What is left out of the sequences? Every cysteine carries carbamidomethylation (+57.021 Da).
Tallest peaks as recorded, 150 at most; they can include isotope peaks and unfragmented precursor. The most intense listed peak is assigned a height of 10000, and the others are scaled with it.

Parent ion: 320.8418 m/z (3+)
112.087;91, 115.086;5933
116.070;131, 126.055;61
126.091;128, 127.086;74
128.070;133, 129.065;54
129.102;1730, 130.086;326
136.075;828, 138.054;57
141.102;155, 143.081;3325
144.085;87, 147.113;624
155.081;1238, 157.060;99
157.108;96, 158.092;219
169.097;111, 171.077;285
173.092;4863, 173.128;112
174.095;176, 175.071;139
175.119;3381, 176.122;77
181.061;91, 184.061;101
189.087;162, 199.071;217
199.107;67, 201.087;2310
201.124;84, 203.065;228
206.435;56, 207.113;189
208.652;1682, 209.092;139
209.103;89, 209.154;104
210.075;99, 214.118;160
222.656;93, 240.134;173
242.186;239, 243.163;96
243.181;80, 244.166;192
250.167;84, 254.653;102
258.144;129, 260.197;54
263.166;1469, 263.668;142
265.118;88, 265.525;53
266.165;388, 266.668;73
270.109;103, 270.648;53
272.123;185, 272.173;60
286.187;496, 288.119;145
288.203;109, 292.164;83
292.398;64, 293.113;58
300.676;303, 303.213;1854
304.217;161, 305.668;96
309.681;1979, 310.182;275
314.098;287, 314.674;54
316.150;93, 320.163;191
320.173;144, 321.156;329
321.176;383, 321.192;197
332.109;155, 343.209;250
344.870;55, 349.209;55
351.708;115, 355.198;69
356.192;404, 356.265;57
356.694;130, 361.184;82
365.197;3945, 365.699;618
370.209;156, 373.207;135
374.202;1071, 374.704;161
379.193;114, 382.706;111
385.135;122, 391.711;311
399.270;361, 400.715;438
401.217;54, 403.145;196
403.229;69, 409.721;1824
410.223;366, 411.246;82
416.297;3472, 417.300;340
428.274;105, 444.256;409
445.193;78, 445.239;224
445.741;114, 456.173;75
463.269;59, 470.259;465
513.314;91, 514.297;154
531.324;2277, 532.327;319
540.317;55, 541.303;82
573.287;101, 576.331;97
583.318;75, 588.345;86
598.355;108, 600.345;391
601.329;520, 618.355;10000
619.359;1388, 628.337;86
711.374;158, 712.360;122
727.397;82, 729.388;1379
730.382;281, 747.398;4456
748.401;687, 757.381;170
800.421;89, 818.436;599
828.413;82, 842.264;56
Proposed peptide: AAAESDLKR - confident
Modified residues: none | Molecular formula: C39H69N13O15 | Species: Homo sapiens | Order not shown by the fragments: none
Matched peaks: R-NH3 immonium at 112.087, a2 at 115.086, b2 at 143.081, b2+i at 144.085, y1-H2O at 157.108, y1-NH3 at 158.092, internal AE-CO at 173.092, internal AE-CO+i at 174.095, internal SD-CO at 175.071, y1 at 175.119, y1+i at 176.122, internal AE at 201.087, internal SD at 203.065, y3²⁺ at 208.652, y3²⁺+i at 209.154, b3 at 214.118, internal LK at 242.186, y4²⁺ at 266.165, y4²⁺+i at 266.668, internal AES-H2O at 270.109, internal AAE at 272.123, y2-NH3 at 286.187, internal AES at 288.119, y5-H2O²⁺ at 300.676, y2 at 303.213, y2+i at 304.217, y5²⁺ at 309.681, y5²⁺+i at 310.182, internal ESD-H2O at 314.098, internal SDL at 316.150, internal ESD at 332.109, y6-H2O²⁺ at 365.197, y6-H2O²⁺+i at 365.699, y6²⁺ at 374.202, y6²⁺+i at 374.704, y3-NH3 at 399.270, y7-H2O²⁺ at 400.715, y7-H2O²⁺+i at 401.217, internal AESD at 403.145, y7²⁺ at 409.721, y7²⁺+i at 410.223, y3 at 416.297, y3+i at 417.300, internal ESDL at 445.193, y8²⁺ at 445.239, y8²⁺+i at 445.741, y4-H2O at 513.314, y4-NH3 at 514.297, y4 at 531.324, y4+i at 532.327, y5-H2O at 600.345, y5-NH3 at 601.329, y5 at 618.355, y5+i at 619.359, y6-H2O at 729.388, y6 at 747.398, y6+i at 748.401, y7-H2O at 800.421, y7 at 818.436

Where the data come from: The sample material stems from Homo sapiens. Conditions of this sample: clinical group: histologically normal; time: adult; material: CD8+ T cells; extract: basic reversed-phase peptide fractionation; method: basic reversed-phase fractionation, LTQ Orbitrap Elite; fraction: 11. The proteins were cleaved with trypsin. Fragmentation by HCD.